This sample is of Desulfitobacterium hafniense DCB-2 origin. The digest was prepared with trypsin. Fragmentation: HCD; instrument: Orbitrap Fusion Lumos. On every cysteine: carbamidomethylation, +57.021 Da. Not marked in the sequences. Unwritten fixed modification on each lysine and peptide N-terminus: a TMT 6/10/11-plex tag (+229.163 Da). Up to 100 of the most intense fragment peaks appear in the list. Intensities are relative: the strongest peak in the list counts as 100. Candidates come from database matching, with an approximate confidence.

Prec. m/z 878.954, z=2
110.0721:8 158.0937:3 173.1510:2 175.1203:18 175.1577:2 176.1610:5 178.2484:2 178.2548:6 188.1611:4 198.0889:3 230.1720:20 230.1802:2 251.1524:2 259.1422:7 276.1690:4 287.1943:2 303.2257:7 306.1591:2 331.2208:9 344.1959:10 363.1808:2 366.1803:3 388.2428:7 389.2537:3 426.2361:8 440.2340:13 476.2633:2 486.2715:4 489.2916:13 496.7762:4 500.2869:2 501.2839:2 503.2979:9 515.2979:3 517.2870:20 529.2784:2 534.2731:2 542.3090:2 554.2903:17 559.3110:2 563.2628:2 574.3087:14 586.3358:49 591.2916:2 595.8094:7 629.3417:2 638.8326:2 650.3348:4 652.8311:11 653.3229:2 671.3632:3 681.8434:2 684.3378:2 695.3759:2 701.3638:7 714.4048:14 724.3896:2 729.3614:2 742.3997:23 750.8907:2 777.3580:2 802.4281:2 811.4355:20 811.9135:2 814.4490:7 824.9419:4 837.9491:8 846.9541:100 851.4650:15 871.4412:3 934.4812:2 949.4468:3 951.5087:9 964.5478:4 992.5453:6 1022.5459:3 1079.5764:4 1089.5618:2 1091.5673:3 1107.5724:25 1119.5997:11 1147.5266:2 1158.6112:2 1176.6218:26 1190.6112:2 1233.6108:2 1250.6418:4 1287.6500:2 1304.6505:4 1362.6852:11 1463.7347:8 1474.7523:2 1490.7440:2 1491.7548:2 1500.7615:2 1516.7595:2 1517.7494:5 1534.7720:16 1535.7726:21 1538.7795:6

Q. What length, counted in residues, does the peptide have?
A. It has 14 residues.

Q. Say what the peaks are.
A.
* 175.1203 = y1 +R
* 276.1690 = y2 +T
* 389.2537 = y3 +I
* 503.2979 = y4 +N
* 650.3348 = y5 +M[Oxidation]
* 331.2208 = b1 +T
* 388.2428 = b2 +G
* 517.2870 = b3 +E
* 574.3087 = b4 +G
* 671.3632 = b5 +P
* 742.3997 = b6 +A
* 440.2340 = b7^2 +H
* 992.5453 = b8 +L
* 496.7762 = b8^2
* 1107.5724 = b9 +D
* 554.2903 = b9^2
* 158.0937 = y1-NH3
* 259.1422 = y2-NH3
* 486.2715 = y4-NH3
* 586.3358 = y5-CH4SO
* 701.3638 = y6-CH4SO
* 814.4490 = y7-CH4SO
* 951.5087 = y8-CH4SO
* 1022.5459 = y9-CH4SO
* 1119.5997 = y10-CH4SO
* 1176.6218 = y11-CH4SO
* 1362.6852 = y13-CH4SO
* 724.3896 = b6-H2O
* 1089.5618 = b9-H2O
* 1190.6112 = b10-CH4SO
* 1304.6505 = b11-CH4SO
* 1463.7347 = b12-H2O
* 303.2257 = a1
* 489.2916 = a3
* 714.4048 = a6
* 964.5478 = a8
* 1079.5764 = a9
* 846.9541 = prec-CH4SO^2
* 306.1591 = int(PAH)
* 363.1808 = int(GPAH)
* 366.1803 = int(HLD)
* 534.2731 = int(PAHLD)
* 110.0721 = imm. H
* 230.1720 = cleaved tag

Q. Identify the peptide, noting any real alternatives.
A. TGEGPAHLDM[Oxidation]NITR, 99%

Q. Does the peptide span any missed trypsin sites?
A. None.

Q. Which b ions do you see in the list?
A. b1, b2, b3, b4, b5, b6, b7, b8 and b9.

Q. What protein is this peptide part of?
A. Chaperone protein DnaK (dnaK, B8FUN4), residues 260 to 273.

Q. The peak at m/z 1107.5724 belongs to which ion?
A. The ion at m/z 1107.5724 is b9, corresponding to the first 9 residues (TGEGPAHLD), charge 1+.